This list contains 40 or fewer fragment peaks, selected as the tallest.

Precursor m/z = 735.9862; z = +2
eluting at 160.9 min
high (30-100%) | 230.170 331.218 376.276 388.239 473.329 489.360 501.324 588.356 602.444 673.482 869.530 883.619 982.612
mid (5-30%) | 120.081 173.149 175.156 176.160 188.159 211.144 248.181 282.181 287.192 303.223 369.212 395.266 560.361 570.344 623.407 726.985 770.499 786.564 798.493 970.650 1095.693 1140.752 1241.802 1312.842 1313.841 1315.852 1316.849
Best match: [+229.1629]-TGISPLALIK[+229.1629]
Est. probability: 0.99
PTMs: a TMT 6/10/11-plex tag on the N-terminus and a TMT 6/10/11-plex tag on K10
Chemical formula: C63[13C]8H125N13[15N]2O17
Monoisotopic mass: 1469.9587 Da
Share of listed intensity explained: 85%
Bonds covered: 9 of 9
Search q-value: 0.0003
Species: Homo sapiens
Precursor neutral mass: 1469.958 Da
Residues the ladder does not order: none
Assignments: y1+ = 376.276; y2+ = 489.360; y3+ = 602.444; y4+ = 673.482; y5+ = 786.564; y6+ = 883.619; y7+ = 970.650; y9+ = 1140.752; b1+ = 331.218; b2+ = 388.239; b3+ = 501.324; b4+ = 588.356; b6+ = 798.493; b7+ = 869.530; b8+ = 982.612; b9+ = 1095.693; b4-H2O+ = 570.344; a1+ = 303.223; a3+ = 473.329; a4+ = 560.361; a6+ = 770.499; prec-H2O++ = 726.985; int(PL) = 211.144; int(PLA) = 282.181; int(SPLA) = 369.212; int(PLAL) = 395.266; intact tag = 230.170

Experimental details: The sample material stems from Homo sapiens. Protease: trypsin. Fragmentation was carried out by HCD, with Q Exactive as the instrument.